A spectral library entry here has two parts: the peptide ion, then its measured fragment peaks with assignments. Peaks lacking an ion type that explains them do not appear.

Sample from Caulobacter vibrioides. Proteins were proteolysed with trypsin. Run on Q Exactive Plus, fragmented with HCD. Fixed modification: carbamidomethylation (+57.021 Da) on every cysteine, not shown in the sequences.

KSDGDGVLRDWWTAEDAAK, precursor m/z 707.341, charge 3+
mz:147.1129 ab:56 "y1+"; mz:159.0914 ab:18 "W immonium"; mz:198.1240 ab:7 "b2-H2O+"; mz:199.1073 ab:9 "b2-NH3+"; mz:200.1389 ab:12 "y2-H2O+";
mz:201.0869 ab:4 "int. AE"; mz:216.1339 ab:10 "b2+"; mz:218.1499 ab:41 "y2+"; mz:289.1864 ab:48 "y3+"; mz:316.1133 ab:12 "int. AED";
mz:331.1620 ab:12 "b3+"; mz:404.2130 ab:22 "y4+"; mz:417.1599 ab:7 "int. TAED"; mz:503.2097 ab:14 "b5+"; mz:522.2579 ab:7 "b10++";
mz:533.2609 ab:4 "y5+"; mz:604.2933 ab:13 "y6+"; mz:701.6663 ab:39 "precursor-NH3+++"; mz:705.3455 ab:17 "y7+"; mz:731.3609 ab:8 "y12++";
mz:749.8608 ab:6 "b13-H2O++"; mz:758.8640 ab:7 "b13++"; mz:794.3867 ab:11 "b14++"; mz:809.4051 ab:36 "y14++"; mz:858.9050 ab:9 "b15++";
mz:891.4136 ab:10 "y8+"; mz:895.4279 ab:40 "y16++"; mz:907.4074 ab:8 "b16-H2O++"; mz:907.9045 ab:11 "b16-NH3++"; mz:916.4156 ab:36 "b16++";
mz:951.9382 ab:13 "b17++"; mz:952.9404 ab:33 "y17++"; mz:987.4519 ab:16 "b18++"; mz:987.9538 ab:23 "y18-NH3++"; mz:996.4578 ab:100 "y18++";
mz:1077.4995 ab:9 "y9+"
Estimated confidence: 0.99